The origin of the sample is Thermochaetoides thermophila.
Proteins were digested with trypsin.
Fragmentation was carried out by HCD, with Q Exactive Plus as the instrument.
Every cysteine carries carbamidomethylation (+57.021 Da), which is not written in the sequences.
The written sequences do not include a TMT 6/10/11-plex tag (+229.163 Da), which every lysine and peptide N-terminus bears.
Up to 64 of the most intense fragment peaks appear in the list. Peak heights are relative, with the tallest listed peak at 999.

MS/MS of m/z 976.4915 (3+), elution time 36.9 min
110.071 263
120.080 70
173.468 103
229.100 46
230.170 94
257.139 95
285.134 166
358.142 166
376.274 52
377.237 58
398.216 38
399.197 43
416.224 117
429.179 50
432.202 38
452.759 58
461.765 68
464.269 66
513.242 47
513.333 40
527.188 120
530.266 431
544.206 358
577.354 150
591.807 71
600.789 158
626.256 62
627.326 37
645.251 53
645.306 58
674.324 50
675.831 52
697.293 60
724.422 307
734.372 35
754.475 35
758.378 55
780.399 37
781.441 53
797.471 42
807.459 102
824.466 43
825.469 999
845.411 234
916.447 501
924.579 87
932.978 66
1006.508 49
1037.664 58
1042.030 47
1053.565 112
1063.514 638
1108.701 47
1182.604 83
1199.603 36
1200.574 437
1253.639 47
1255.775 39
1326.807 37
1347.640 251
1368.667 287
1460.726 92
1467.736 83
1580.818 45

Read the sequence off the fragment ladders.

Precursor m/z 976.4915 at 3+ works out to 2926.453 Da neutral mass.

y series | from C-terminus | start H2O + H+ (19.018):
y? 416.224: +397.206 = a gap, left open
y? 530.266: +114.042 = N
y? 758.378: +228.112 = a gap (could be D + L/I, or E + V, or M + P, in either order)
y? 845.411: +87.033 = S
y? 916.447: +71.036 = A
y? 1063.514: +147.067 = F
y? 1200.574: +137.060 = H
y? 1347.640: +147.066 = F
y? 1460.726: +113.086 = L/I
Step from the final y ion to the whole peptide (MH+): 1466.73 = a gap, left open

b series | from N-terminus | start H+ (1.007):
b1 377.237: +376.230 = F with the terminal +229.16
b2 464.269: +87.032 = S
b3 577.354: +113.085 = L/I
b4 724.422: +147.068 = F
b5 825.469: +101.047 = T
b7 1053.565: +228.096 = a gap (could be D + L/I, or E + V, or M + P, or N + N, in either order)
b8 1182.604: +129.039 = E
b9 1253.639: +71.035 = A
b10 1368.667: +115.028 = D
b11 1467.736: +99.069 = V
b12 1580.818: +113.082 = L/I

These steps get as far as FSLFT[gap 228.096]EADVLFHFAS[gap 228.112]N[gap 397.206], leaving the gaps open. L is written for L/I.

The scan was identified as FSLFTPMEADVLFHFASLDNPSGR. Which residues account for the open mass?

PM accounts for the 228.096 gap (calc. 228.093).
LD accounts for the 228.112 gap (calc. 228.111).
PSGR accounts for the 397.206 gap (calc. 397.207).
The whole peptide comes to 2926.453 Da, against 2926.453 measured.

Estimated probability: 99%
Fragment matches: immonium H at 110.071; immonium F at 120.080; PM internal at 229.100; intact tag at 230.170; FH-CO internal at 257.139; FH internal at 285.134; PME internal at 358.142; b1 at 377.237; y4-H2O at 398.216; y4-NH3 at 399.197; y4 at 416.224; PMEA internal at 429.179; FHF internal at 432.202; b2 at 464.269; y5-NH3 at 513.242; y5 at 530.266; PMEAD internal at 544.206; b3 at 577.354; y11(2+) at 600.789; y12(2+) at 674.324; b4 at 724.422; y7 at 758.378; y14(2+) at 780.399; a5 at 797.471; b5-H2O at 807.459; b5 at 825.469; y8 at 845.411; y9 at 916.447; b14(2+) at 932.978; b15(2+) at 1006.508; b16(2+) at 1042.030; b7 at 1053.565; y10 at 1063.514; b8 at 1182.604; b19(2+) at 1199.603; y11 at 1200.574; b9 at 1253.639; y12 at 1347.640; b10 at 1368.667; y13 at 1460.726; b11 at 1467.736; b12 at 1580.818